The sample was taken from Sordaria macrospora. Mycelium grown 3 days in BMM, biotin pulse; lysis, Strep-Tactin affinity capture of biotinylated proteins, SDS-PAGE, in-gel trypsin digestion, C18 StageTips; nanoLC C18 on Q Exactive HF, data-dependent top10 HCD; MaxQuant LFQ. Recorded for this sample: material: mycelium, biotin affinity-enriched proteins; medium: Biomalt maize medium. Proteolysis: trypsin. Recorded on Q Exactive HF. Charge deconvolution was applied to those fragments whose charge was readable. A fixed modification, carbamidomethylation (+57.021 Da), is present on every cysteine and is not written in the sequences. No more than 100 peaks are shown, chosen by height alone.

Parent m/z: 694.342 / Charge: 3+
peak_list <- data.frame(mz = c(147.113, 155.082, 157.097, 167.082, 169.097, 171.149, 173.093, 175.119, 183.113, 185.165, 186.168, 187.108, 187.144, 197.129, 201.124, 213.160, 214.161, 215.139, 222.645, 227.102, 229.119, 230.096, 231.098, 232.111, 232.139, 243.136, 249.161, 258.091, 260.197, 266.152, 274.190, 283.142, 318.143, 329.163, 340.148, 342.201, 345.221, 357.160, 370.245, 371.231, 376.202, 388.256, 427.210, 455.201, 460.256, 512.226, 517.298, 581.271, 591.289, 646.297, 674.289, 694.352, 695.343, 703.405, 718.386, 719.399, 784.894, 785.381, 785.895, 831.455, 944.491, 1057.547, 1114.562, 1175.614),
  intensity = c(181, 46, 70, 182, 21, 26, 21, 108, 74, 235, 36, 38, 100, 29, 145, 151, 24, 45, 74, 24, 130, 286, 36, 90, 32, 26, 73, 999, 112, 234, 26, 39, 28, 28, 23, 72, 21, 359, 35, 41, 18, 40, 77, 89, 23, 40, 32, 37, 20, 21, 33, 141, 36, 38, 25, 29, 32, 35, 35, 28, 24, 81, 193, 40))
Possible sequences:
1. GVPCVPGYHGPEQSVEQLK (0.99)
Share of listed intensity explained: 16%
Backbone bonds with an ion: 10 of 18
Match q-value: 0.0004
From protein: Uncharacterized protein (SMACR_01282, A0A8S8ZXI4)
Fragment annotation: 147.113 = y1+, 260.197 = y2+, 388.256 = y3+, 517.298 = y4+, 703.405 = y6+, 831.455 = y7+, 1057.547 = y9+, 1114.562 = y10+, 784.894 = y14++, 157.097 = b2+, 370.245 = y3-H2O+, 371.231 = y3-NH3+